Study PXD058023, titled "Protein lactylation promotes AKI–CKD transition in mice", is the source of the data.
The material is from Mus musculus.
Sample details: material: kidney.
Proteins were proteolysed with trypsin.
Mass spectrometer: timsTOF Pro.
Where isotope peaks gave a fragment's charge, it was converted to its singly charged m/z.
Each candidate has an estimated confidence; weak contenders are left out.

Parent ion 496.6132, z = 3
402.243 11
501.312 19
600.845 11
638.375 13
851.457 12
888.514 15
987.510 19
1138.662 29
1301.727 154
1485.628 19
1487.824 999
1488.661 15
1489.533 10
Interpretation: SVYHIHLHVLGGR (low, 50%); alternatively SVYHLHIHVLGGR (low, 50%)
Neutral mass: 1486.818 Da
Ions assigned, taking the likeliest candidate: y4 = 402.243, y5 = 501.312, y6 = 638.375, y8 = 888.514, b8 = 987.510, y10 = 1138.662, y11 = 1301.727, parent = 1487.824